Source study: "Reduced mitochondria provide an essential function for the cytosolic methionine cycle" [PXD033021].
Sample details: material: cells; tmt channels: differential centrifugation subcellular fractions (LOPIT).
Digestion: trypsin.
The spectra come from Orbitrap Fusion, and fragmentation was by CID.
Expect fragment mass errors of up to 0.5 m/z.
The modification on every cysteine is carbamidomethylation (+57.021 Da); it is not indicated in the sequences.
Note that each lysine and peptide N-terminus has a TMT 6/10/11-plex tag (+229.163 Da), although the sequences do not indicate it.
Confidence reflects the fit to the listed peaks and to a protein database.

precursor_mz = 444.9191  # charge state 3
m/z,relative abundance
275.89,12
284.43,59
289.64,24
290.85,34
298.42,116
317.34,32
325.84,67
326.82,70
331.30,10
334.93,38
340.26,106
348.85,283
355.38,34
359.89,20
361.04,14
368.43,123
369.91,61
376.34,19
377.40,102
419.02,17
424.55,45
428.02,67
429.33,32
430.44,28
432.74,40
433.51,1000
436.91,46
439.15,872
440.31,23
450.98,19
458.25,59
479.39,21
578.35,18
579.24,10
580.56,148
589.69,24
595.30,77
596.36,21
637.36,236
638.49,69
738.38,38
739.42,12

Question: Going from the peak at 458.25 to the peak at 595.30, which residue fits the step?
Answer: The gap is 137.05, which matches histidine (H), residue mass 137.06.

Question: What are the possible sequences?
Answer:
1) GGNHTGFGK: near certain

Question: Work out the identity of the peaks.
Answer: 433.51 y2 | 637.36 y4 | 738.38 y5 | 369.91 y5 2+ | 458.25 b3 | 595.30 b4 | 298.42 b4 2+ | 348.85 b5 2+ | 377.40 b6 2+ | 479.39 b8 2+ | 368.43 b6-H2O 2+ | 439.15 prec-H2O 3+ | 596.36 b4 13C | 638.49 y4 13C | 739.42 y5 13C